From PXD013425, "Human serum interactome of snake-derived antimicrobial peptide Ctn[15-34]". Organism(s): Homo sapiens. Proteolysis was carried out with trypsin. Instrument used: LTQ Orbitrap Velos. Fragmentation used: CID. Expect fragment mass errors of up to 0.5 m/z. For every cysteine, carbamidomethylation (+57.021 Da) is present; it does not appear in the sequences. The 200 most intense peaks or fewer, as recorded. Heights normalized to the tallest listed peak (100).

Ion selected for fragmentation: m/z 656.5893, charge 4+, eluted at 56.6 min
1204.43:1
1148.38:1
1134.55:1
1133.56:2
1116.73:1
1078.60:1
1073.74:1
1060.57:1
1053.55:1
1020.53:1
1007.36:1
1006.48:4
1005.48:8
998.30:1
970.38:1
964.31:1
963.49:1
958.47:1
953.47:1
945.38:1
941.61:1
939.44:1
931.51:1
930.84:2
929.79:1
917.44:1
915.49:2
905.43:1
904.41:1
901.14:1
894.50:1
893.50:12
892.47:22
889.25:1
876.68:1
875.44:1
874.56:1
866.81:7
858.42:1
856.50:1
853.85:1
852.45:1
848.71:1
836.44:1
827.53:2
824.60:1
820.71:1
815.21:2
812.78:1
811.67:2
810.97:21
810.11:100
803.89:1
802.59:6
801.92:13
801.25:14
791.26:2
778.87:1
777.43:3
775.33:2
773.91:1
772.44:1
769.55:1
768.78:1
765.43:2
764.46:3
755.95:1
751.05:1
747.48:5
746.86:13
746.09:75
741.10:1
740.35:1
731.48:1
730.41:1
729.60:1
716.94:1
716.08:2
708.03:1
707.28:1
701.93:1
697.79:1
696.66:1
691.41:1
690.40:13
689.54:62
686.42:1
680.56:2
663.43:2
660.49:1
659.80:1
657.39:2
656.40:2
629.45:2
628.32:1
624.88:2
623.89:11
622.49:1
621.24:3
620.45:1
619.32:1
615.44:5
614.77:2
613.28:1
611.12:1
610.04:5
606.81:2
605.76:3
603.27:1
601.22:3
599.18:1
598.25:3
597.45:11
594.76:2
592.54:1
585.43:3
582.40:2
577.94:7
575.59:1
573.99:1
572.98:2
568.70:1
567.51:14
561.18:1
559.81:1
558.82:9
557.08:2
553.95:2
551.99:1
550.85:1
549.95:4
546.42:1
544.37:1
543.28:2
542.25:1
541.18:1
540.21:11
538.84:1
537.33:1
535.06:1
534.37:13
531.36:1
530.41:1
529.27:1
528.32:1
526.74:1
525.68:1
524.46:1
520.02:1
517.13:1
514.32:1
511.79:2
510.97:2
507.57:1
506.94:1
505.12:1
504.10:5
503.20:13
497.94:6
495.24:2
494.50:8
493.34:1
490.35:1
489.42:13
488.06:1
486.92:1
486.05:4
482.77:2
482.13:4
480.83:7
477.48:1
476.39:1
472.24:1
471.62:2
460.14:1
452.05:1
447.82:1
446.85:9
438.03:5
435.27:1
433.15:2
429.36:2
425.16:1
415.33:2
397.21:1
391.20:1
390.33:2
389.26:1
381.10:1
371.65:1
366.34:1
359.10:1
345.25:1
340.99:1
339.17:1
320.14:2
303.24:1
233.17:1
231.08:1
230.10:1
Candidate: YRITENDIQIALDDAKINFNEK
Conf.: 99%
Could also be: none in contention
Calculated monoisotopic mass: 2622.3289 Da
Explained intensity: 52%
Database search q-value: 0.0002
Source protein: Apolipoprotein B-100 (APOB, P04114)
Protein positions: 2149-2170
Fragment assignments:
446.85 → b7^2 or y7^2
503.20 → b8^2
534.37 → b4
540.21 → y9^2 or y14^3
567.51 → b9^2
597.45 → y10^2
623.89 → b10^2
663.43 → b5
689.54 → y12^2
716.08 → b12^2
746.09 → y13^2
747.48 → y6-NH3
777.43 → b6
801.25 → y14-H2O^2 or y14-NH3^2
810.11 → y14^2
892.47 → y7 or b7
1005.48 → b8
1006.48 → b8 isotope